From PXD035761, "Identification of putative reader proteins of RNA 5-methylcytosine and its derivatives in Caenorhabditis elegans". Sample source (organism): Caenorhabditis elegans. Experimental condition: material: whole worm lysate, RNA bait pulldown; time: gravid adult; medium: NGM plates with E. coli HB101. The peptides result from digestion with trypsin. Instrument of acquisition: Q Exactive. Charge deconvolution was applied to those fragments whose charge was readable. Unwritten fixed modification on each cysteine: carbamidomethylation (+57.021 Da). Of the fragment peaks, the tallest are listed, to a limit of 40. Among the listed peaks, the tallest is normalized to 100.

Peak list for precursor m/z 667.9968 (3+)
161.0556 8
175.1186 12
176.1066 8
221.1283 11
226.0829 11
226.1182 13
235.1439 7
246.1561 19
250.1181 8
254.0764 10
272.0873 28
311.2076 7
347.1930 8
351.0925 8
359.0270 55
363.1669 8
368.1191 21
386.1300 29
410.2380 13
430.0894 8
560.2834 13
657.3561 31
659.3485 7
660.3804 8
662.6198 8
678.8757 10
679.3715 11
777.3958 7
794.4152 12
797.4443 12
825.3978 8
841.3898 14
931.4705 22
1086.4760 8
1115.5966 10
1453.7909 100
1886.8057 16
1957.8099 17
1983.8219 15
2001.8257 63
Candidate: [+27.9949]-DQNYPGAIAIHHPNVAEK (more likely than not)
Ions assigned: 226.1182 int(PGA), 254.0764 b2-H2O, 272.0873 b2, 347.1930 y3, 368.1191 b3-H2O, 386.1300 b3, 410.2380 int(PGAIA), 657.3561 y6, 678.8757 y13(2+), 679.3715 y13(2+) iso1, 777.3958 y7-NH3, 794.4152 y7, 931.4705 y8, 1115.5966 y10, 1453.7909 y14